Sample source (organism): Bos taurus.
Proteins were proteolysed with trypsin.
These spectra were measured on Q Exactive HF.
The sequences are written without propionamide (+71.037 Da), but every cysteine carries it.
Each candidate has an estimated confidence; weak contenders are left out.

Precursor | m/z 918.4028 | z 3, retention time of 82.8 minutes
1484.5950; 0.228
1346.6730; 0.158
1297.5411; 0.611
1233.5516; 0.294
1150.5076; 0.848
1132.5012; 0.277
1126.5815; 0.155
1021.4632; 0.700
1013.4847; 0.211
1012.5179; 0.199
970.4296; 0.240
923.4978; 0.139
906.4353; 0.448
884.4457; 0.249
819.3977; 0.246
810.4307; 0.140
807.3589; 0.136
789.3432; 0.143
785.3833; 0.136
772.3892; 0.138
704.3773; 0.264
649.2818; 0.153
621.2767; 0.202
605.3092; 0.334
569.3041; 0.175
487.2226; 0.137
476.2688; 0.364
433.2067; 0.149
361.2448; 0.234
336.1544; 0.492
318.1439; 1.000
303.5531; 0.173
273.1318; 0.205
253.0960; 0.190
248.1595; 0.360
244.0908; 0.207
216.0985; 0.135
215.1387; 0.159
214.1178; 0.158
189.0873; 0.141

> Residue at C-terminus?
Lysine, K.

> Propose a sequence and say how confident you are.
STFLGDWYSVNWM[+15.9949]EDSDVEDLTK (99%)

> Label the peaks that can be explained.
- b3-H2O, 318.1439
- y10, 1150.5076
- y9, 1021.4632
- y11, 1297.5411
- b3, 336.1544
- y8, 906.4353
- y4, 476.2688
- y2, 248.1595
- y5, 605.3092
- y10-H2O, 1132.5012
- y6, 704.3773
- y7, 819.3977
- b8, 970.4296
- y3, 361.2448
- b6, 621.2767
- int LT, 215.1387
- int VN, 214.1178
- y11^2, 649.2818
- int FLGD, 433.2067
- b7-H2O, 789.3432
- b2, 189.0873
- b7, 807.3589

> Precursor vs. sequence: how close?
The calculated value is m/z 918.4023, and the resulting error is +0.6 ppm.

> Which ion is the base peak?
Ion: b3-H2O. m/z: 318.1439. Corresponds to the first 3 residues (STF), charge 1+ after loss of water.